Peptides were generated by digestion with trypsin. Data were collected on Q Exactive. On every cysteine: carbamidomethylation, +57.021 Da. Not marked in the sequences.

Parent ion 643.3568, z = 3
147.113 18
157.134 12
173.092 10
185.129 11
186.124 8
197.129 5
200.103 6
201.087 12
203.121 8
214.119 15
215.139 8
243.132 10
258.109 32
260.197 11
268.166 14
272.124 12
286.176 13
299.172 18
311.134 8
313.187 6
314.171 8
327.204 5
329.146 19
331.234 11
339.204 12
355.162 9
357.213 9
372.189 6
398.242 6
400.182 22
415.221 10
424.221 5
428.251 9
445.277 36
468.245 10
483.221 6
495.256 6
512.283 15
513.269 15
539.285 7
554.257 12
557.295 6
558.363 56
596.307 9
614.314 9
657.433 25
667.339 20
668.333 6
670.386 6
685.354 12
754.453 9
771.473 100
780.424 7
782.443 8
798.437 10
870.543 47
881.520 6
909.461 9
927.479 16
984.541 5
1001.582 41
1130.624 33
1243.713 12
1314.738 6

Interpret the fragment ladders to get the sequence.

Precursor: m/z 643.3568; charge: 3+; neutral mass: 1927.049 Da.

y series, read from the C-terminus, starting from water plus a proton (19.018):
y1 147.113: +128.095 = K
y2 260.197: +113.084 = L/I
y3 331.234: +71.037 = A
y4 445.277: +114.043 = N
y5 558.363: +113.086 = L/I
y6 657.433: +99.070 = V
y7 771.473: +114.040 = N
y8 870.543: +99.070 = V
y9 1001.582: +131.039 = M
y10 1130.624: +129.042 = E
y11 1243.713: +113.089 = L/I
y12 1314.738: +71.025 = A
From the final y ion to the whole peptide (MH+): 613.32 = a stretch that the mass alone does not identify

Reading from the N-terminal end, the b series starts at a proton (1.007):
b ion 258.109: +257.102 = perhaps A + W, or C(+57.02) + P, or E + Q (order unknown)
b ion 329.146: +71.037 = A
b ion 400.182: +71.036 = A
b ion 513.269: +113.087 = L/I
b ion 614.314: +101.045 = T
b ion 685.354: +71.040 = A
b ion 798.437: +113.083 = L/I
b ion 927.479: +129.042 = E

That gives (257.102 Da)AALTALEMVNVLNALK; these steps do not settle the rest. I and L are not distinguished.

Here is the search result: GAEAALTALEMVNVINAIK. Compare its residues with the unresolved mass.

GAE weighs 257.101, for the gap of 257.102.
Calculated mass 1927.045 Da; observed 1927.049 Da.

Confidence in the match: secure
Marked peaks:
147.113: y1
157.134: AL-28 internal
173.092: TA internal
185.129: AL internal
186.124: VN-28 internal
197.129: LT-18 internal
201.087: AE internal
214.119: VN internal
215.139: LT internal
243.132: LE internal
258.109: b3
260.197: y2
268.166: ALT-18 internal
272.124: AEA internal
286.176: ALT internal
299.172: INA internal
311.134: b4-18
313.187: VNV internal
314.171: ALE internal
327.204: NVI internal
329.146: b4
331.234: y3
357.213: AALT internal
372.189: a5
398.242: VINA internal
400.182: b5
415.221: TALE internal
428.251: y4-17
445.277: y4
495.256: b6-18
513.269: b6
558.363: y5
596.307: b7-18
614.314: b7
657.433: y6
667.339: b8-18
668.333: b8-18+i
685.354: b8
754.453: y7-17
771.473: y7
780.424: b9-18
798.437: b9
870.543: y8
909.461: b10-18
927.479: b10
1001.582: y9
1130.624: y10
1243.713: y11
1314.738: y12